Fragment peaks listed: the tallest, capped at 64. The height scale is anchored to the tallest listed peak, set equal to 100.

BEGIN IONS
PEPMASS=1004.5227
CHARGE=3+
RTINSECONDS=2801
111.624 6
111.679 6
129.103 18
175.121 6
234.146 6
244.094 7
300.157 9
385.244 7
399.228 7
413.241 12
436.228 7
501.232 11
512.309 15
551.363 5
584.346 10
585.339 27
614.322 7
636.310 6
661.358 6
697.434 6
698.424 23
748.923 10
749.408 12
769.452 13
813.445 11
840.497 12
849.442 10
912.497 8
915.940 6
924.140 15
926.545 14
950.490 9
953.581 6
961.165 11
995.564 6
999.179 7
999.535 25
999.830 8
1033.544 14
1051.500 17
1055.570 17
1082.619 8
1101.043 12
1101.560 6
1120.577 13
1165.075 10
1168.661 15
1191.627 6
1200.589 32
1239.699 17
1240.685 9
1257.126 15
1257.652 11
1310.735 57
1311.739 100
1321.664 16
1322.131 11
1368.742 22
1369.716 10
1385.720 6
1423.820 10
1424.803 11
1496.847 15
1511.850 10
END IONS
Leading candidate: GNAAYAAVMAFNDKGIILAGLTSTGADLTGK
Confidence: 60%
Not ruled out: another sequence or form (40%)
Observed mass: 3010.546 Da
Peaks accounted for:
129.103,y1-H2O
661.358,y7
849.442,y9
950.490,y10
1120.577,y12
1191.627,y13
Likely also present: LADLVKEALELDIPAELR (2+), giving y1 175.121, b3 300.157, b4 413.241, y5 585.339, y6 698.424, b7 769.452, b8 840.497, y8 926.545, b9 953.581, b10 1082.619, y10 1168.661, y11 1239.699, b12 1310.735, y12 1368.742, b13 1423.820, y13 1496.847

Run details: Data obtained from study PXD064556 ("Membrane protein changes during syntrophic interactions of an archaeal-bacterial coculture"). The study covers Nitratidesulfovibrio vulgaris str. Hildenborough and Methanococcus maripaludis S2. Recorded for this sample: material: whole cells; medium: CCMA medium, anaerobic, 37 °C; time: stationary phase. The proteins were cleaved with trypsin. Acquisition: HCD on Orbitrap Exploris 480.